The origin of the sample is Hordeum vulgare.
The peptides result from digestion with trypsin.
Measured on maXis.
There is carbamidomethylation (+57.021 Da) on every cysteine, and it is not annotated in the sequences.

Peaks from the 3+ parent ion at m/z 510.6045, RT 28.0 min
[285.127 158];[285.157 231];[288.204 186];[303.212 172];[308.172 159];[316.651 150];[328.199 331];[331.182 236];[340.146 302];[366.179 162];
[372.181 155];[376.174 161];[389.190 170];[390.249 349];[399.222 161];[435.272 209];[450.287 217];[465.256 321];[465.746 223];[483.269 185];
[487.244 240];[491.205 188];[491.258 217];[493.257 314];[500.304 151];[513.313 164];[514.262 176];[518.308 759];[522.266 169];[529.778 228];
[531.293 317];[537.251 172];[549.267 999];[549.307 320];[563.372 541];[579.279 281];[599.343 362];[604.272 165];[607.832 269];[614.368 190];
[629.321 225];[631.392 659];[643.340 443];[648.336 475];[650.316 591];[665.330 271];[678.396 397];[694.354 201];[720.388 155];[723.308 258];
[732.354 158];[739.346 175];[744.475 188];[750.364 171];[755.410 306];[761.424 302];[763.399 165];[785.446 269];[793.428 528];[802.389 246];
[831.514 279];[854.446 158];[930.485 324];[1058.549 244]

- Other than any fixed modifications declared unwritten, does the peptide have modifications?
  No, none.

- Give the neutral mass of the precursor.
  1528.792 Da = 3 × (m/z − 1.00728).

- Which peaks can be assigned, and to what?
  int AGVG 285.157 | y2 303.212 | y3 450.287 | y7^2 465.746 | y9^2 529.778 | y4 563.372 | y12^2 643.340 | y5 678.396 | y6 793.428 | y7 930.485 | y9 1058.549

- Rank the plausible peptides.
  LMAGVGAHDDLFRK (99%)

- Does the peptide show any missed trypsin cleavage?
  Missed cleavage count: 1; located after R13.

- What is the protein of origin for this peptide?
  Predicted protein (LOC123432180, F2DGR3), residues 600 to 613 (not unique: other genes encoding it, 2).

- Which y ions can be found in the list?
  y2, y3, y4, y5, y6, y7, y9 and y12.